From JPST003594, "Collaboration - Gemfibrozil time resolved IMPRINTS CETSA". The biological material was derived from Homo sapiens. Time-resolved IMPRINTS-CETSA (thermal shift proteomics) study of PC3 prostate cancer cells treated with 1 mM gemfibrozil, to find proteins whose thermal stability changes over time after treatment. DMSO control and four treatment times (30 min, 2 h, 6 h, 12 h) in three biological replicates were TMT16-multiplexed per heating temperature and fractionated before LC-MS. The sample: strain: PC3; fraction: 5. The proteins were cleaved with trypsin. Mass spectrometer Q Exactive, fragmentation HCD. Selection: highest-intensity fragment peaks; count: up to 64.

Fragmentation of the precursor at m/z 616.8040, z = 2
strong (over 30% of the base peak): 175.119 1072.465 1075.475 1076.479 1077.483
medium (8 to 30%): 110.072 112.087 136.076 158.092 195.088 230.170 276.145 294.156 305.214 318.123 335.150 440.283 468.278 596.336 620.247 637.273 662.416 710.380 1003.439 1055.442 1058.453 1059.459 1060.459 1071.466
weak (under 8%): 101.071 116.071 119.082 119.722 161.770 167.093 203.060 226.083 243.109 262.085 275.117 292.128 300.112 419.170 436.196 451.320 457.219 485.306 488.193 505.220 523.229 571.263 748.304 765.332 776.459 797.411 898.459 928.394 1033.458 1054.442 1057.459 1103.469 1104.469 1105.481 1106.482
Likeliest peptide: [+304.2071]-YQNSTC[+57.0215]R
Certainty: 0.99
PTMs: a TMTpro tag on the N-terminus and carbamidomethylation on C6
Elemental formula: C44[13C]7H82N14[15N]2O17S
Bond coverage: 6 of 6
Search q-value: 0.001
Stretches of unproven order: none
Identified fragments: 175.119 = y1, 335.150 = y2, 436.196 = y3, 523.229 = y4, 637.273 = y5, 765.332 = y6, 468.278 = b1, 596.336 = b2, 710.380 = b3, 797.411 = b4, 898.459 = b5, 158.092 = y1-NH3, 318.123 = y2-NH3, 419.170 = y3-NH3, 505.220 = y4-H2O, 620.247 = y5-NH3, 748.304 = y6-NH3, 440.283 = a1, 101.071 = immonium Q, 112.087 = immonium R-NH3, 136.076 = immonium Y, 305.214 = tag ion